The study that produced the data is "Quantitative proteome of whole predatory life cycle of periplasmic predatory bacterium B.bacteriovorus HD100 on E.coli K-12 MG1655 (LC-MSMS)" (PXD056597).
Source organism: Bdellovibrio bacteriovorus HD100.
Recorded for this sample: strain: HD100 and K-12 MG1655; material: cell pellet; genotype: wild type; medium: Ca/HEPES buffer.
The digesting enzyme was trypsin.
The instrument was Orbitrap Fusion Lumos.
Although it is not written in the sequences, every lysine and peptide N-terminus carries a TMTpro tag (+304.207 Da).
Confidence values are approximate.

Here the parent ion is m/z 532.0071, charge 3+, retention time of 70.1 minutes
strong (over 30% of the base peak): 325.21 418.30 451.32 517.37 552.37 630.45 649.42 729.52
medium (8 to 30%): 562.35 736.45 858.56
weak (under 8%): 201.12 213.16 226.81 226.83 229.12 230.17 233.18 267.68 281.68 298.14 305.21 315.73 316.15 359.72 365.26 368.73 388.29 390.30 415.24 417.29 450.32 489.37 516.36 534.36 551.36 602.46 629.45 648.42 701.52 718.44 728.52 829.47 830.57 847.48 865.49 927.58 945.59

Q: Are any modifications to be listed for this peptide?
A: No, there is none to report.

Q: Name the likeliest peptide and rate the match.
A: LVIVESPTK
Match probability: 99%

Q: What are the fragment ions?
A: [(451.32, "y1"), (552.37, "y2"), (649.42, "y3"), (325.21, "y3^2"), (736.45, "y4"), (368.73, "y4^2"), (865.49, "y5"), (418.30, "b1"), (517.37, "b2"), (630.45, "b3"), (729.52, "b4"), (858.56, "b5"), (945.59, "b6"), (534.36, "y2-18"), (267.68, "y2-18^2"), (718.44, "y4-18"), (359.72, "y4-18^2"), (847.48, "y5-18"), (927.58, "b6-18"), (390.30, "a1"), (489.37, "a2"), (602.46, "a3"), (701.52, "a4"), (830.57, "a5"), (201.12, "int(VE-28)"), (213.16, "int(VI)"), (229.12, "int(VE)"), (298.14, "int(VES-18)"), (316.15, "int(VES)"), (305.21, "whole tag")]

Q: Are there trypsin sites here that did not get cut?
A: No site was missed.

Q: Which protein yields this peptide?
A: DNA topoisomerase 1 (topA, Q6MP96), residues 13 to 21.

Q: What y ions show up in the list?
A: y1, y2, y3, y4 and y5.

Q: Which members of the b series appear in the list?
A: b1, b2, b3, b4, b5 and b6.